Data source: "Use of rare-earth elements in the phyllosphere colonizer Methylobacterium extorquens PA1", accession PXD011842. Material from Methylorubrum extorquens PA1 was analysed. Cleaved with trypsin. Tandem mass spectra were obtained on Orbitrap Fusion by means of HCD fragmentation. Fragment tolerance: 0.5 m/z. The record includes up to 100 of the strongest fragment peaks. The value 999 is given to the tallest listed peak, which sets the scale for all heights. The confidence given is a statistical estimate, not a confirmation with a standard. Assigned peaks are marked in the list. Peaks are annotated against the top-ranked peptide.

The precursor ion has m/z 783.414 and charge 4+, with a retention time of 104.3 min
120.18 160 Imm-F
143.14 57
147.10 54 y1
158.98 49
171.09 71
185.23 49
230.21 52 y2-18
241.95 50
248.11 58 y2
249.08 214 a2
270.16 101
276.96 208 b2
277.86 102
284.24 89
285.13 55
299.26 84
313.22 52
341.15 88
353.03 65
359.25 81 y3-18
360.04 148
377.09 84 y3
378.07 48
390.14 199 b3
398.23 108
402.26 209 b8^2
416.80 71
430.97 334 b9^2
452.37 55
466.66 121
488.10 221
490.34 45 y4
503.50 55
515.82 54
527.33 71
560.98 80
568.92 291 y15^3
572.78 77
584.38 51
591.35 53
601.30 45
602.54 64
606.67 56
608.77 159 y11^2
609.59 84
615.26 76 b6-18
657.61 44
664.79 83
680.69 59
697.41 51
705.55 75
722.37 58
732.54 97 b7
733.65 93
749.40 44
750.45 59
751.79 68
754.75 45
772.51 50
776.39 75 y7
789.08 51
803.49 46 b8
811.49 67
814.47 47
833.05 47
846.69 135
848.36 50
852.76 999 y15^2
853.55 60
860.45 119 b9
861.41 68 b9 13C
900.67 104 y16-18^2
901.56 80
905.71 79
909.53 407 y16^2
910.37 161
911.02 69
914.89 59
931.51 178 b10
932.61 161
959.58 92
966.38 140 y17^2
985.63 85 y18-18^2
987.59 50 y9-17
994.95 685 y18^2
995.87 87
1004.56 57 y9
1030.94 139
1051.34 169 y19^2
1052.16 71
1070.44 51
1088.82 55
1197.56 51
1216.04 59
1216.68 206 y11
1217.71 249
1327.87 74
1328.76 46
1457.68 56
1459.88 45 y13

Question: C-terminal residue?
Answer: Lysine (K)

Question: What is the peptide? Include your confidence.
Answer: FEIATAVAGAVLGINPFDQPDVEASKIETK
Confidence: 0.99
Other contenders: nothing close

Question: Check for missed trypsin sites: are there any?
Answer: 1 missed, following K26.

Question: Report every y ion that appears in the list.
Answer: y1, y2, y3, y4, y7, y9, y11, y13, y15, y16, y17, y18 and y19.

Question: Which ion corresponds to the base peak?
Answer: That peak, m/z 852.76, is y15^2: the last 15 residues (PFDQPDVEASKIETK), charge 2+.